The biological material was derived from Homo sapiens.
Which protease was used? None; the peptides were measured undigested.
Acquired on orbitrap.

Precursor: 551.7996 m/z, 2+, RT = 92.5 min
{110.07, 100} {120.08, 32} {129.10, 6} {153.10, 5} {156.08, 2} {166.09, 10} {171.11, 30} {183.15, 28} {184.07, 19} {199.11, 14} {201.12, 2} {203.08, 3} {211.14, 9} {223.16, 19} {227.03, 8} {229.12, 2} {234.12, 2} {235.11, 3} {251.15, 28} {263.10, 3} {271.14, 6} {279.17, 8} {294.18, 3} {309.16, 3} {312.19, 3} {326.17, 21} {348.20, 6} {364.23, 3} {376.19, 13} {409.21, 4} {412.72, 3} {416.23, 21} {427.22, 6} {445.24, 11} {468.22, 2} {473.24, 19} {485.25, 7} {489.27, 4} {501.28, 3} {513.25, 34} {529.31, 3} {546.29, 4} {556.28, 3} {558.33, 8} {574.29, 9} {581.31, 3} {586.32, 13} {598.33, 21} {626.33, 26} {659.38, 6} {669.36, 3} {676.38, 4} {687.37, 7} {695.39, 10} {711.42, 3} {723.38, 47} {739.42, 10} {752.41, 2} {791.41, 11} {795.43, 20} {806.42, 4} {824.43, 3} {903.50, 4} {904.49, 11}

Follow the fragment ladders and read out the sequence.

Precursor record: m/z 551.7996 | charge 2+ | neutral mass 1101.585 Da.

y series, C-terminal end first, starting from the mass of water plus a proton (19.018):
y1 166.09: +147.07 = F
y2 279.17: +113.08 = L/I
y3 416.23: +137.06 = H
y4 529.31: +113.08 = L/I
y5 676.38: +147.07 = F
y6 791.41: +115.03 = D
y7 904.49: +113.08 = L/I
Final y -> MH+: 198.10 = a gap that may be P + T (this step gives no order)

Start at 1.007 (a proton) and follow the b series from the N-terminus:
b2 199.11: +198.10 = a gap that may be P + T (this step gives no order)
b3 312.19: +113.08 = L/I
b4 427.22: +115.03 = D
b5 574.29: +147.07 = F
b6 687.37: +113.08 = L/I
b7 824.43: +137.06 = H
From the end of the b ladder to the whole peptide (MH+, less water): 260.15 = a gap that may be F + L/I (this step gives no order)

That gives (198.10 Da)LDFLHLF; these steps do not settle the rest. Each L may be isoleucine.

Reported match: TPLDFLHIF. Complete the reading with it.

198.10 = TP (calculated 198.100)
Calculated mass 1101.586 Da; observed 1101.585 Da.

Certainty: 0.99
Annotation:
- 110.07: Imm-H
- 723.38: int PLDFLH
- 513.25: int DFLH
- 120.08: Imm-F
- 171.11: a2+
- 326.17: int PLD
- 416.23: y3+
- 473.24: int PLDF
- 199.11: b2+
- 586.32: int PLDFL
- 376.19: int LDF
- 791.41: y6+
- 904.49: y7+
- 166.09: y1+
- 574.29: b5+
- 279.17: y2+
- 687.37: b6+
- 659.38: a6+
- 427.22: b4+
- 489.27: int LDFL
- 676.38: y5+
- 546.29: a5+
- 806.42: b7-H2O+
- 409.21: b4-H2O+
- 312.19: b3+
- 529.31: y4+
- 669.36: b6-H2O+
- 364.23: int LHI
- 294.18: b3-H2O+
- 412.72: b7++
- 556.28: b5-H2O+
- 824.43: b7+
- 501.28: y8++